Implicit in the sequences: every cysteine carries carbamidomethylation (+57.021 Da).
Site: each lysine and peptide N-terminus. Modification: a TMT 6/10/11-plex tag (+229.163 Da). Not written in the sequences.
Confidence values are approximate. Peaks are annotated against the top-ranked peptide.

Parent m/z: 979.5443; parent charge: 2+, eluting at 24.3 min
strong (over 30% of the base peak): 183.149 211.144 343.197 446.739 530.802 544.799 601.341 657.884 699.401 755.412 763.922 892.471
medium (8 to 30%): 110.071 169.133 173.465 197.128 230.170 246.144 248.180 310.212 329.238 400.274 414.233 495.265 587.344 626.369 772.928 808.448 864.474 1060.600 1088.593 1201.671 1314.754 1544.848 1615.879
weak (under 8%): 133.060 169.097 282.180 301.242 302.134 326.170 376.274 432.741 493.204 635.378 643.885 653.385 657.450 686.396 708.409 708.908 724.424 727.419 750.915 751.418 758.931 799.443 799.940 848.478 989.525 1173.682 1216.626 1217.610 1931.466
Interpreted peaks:
110.071: immonium H
133.060: y1
169.097: internal-AP
169.133: internal-PV-CO
183.149: internal-PI-CO
197.128: internal-PV
211.144: internal-PI
230.170: tag ion
246.144: y2
282.180: internal-API
301.242: a1
302.134: internal-TEA
310.212: internal-PVL
326.170: y3-NH3
329.238: b1
343.197: y3
400.274: b2
414.233: y4
493.204: internal-PEEH
544.799: b8^2+
601.341: b9^2+
626.369: b4
653.385: internal-PVLLTE
657.884: b10^2+
699.401: b11-H2O^2+
708.409: b11^2+
708.908: b11^2+ 13C
727.419: a5
755.412: b5
763.922: b12-H2O^2+
772.928: b12^2+
799.443: b13-H2O^2+
799.940: b13-H2O^2+ 13C
808.448: b13^2+
864.474: a6
892.471: b6
989.525: b7
1060.600: a8
1088.593: b8
1173.682: a9
1201.671: b9
1314.754: b10
1544.848: b12
1615.879: b13
Plausible peptides:
  VAPEEHPVLLTEAPIN (near certain)
Molecular formula: C86[13C]4H145N20[15N]O27
Theoretical neutral mass: 1957.0723 Da
Intensity explained: 78%
Cleavages seen: 14 of 15
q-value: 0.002
Organism: Chaetomium thermophilum
Order taken from the database: P3-E4

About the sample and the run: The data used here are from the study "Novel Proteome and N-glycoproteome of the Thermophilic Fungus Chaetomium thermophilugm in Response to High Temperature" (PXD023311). Source species: Thermochaetoides thermophila. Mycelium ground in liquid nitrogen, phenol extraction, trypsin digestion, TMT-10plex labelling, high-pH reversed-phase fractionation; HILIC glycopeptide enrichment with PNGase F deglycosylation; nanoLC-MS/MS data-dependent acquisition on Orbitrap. Sample details: strain: CGMCC 3.17990; material: mycelium; medium: CCM medium; time: 3 days growth; temperature: 30, 50 and 55 °C mixed in one TMT set; fraction: 6. Digestion enzyme: trypsin. Note that the data were acquired on Q Exactive Plus with HCD fragmentation.